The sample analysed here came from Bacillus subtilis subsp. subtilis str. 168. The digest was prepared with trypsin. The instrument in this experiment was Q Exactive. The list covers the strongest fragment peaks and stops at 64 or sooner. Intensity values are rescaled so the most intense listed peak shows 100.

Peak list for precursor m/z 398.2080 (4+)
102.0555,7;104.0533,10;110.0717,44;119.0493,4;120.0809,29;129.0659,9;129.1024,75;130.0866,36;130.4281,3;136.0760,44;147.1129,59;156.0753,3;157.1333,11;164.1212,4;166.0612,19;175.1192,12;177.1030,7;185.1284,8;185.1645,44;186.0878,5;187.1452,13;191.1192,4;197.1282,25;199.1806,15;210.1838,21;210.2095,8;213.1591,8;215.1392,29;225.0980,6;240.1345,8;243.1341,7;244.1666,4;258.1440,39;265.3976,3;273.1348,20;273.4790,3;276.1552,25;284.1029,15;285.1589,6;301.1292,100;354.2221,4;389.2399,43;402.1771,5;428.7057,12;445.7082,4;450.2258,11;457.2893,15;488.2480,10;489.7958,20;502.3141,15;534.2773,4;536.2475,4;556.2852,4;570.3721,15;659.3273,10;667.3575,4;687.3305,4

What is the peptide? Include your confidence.
YHTSGRPGMTLLEK
Assignment confidence: firm

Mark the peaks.
E immonium = 102.0555; M immonium = 104.0533; H immonium = 110.0717; y1-H2O = 129.1024; y1-NH3 = 130.0866; Y immonium = 136.0760; y1 = 147.1129; int TL-CO = 187.1452; int TL-H2O = 197.1282; int TL = 215.1392; int LE = 243.1341; y2-H2O = 258.1440; a2 = 273.1348; y2 = 276.1552; b2 = 301.1292; y3 = 389.2399; b3 = 402.1771; b8 2+ = 428.7057

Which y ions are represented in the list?
y1, y2 and y3.